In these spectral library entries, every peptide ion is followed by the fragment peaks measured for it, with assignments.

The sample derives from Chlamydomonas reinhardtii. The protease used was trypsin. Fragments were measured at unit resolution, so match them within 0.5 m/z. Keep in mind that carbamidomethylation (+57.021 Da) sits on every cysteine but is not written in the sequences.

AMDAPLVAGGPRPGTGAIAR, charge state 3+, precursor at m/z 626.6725
[855.0]=3
[839.4]=16
[838.6]=73 <y18++>
[829.5]=4
[828.6]=3
[813.9]=4
[813.2]=4
[792.6]=2
[781.6]=8
[780.9]=8
[778.5]=2
[775.1]=2
[774.3]=2
[769.5]=3 <b8>
[751.2]=2
[750.0]=11
[746.4]=18
[745.6]=100 <y16++>
[729.4]=5
[728.4]=11
[726.3]=2
[725.3]=2
[716.6]=3
[707.9]=3
[698.1]=4
[696.6]=7
[640.6]=5 <y14++>
[618.2]=15
[617.4]=24 <b13++>
[616.6]=5
[614.4]=18
[613.8]=19
[612.4]=2
[610.1]=2
[609.1]=23
[608.2]=12 <b13-H2O++>
[607.6]=2
[603.1]=5
[600.2]=5
[599.3]=4 <b6>
[592.0]=3
[591.0]=12 <y13++>
[568.9]=2 <b12++>
[564.4]=4
[563.0]=2
[558.8]=2
[555.4]=10 <y12++>
[553.4]=2
[552.4]=2
[546.5]=2
[526.6]=3
[525.1]=2
[521.9]=2
[520.9]=3
[499.7]=4
[497.4]=9 <y16+++>
[454.4]=3
[389.1]=10 <b4>
[372.1]=2
[361.1]=3
[318.1]=9 <b3>
[314.1]=2
[258.1]=2
[203.1]=3 <b2>
Assignment confidence: 0.99

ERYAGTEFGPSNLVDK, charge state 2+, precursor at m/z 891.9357
[1637.8]=17 <b15 13C>
[1636.8]=18 <b15>
[1522.8]=12 <b14 13C>
[1521.8]=24 <b14>
[1422.8]=12 <b13>
[1309.7]=8 <b12>
[1263.7]=7 <y12>
[1261.8]=8
[1195.6]=8 <b11>
[1127.3]=9
[1126.1]=8
[1115.7]=10
[1114.7]=11
[1105.8]=8 <y10>
[1099.6]=8
[1098.5]=12
[1076.1]=10
[1075.3]=23
[1057.6]=11
[1031.4]=7
[1012.6]=7 <b9 13C>
[1011.5]=18 <b9>
[994.4]=9
[977.5]=10 <y9 13C>
[976.6]=19 <y9>
[955.4]=10 <b8 13C>
[954.5]=26 <b8>
[936.5]=10 <b8-H2O>
[883.9]=9
[883.1]=100 <precursor-H2O++>
[879.9]=9
[875.1]=15
[874.3]=31
[873.3]=7
[872.3]=8
[867.9]=8
[860.5]=12
[852.1]=9
[830.5]=15
[829.5]=17 <y8>
[827.6]=36 <y15++>
[819.1]=13
[810.6]=7
[808.3]=13 <b7 13C>
[807.4]=24 <b7>
[790.4]=9
[789.4]=11 <b7-H2O>
[775.3]=10
[759.5]=10
[758.5]=25
[756.9]=8
[752.7]=9
[726.2]=8
[718.0]=8
[712.0]=17 <b13++>
[703.1]=22
[694.1]=9
[691.1]=9
[690.1]=20
[689.2]=8
[684.2]=7
[678.3]=11 <b6>
[646.4]=9
[644.4]=8
Assignment confidence: 0.99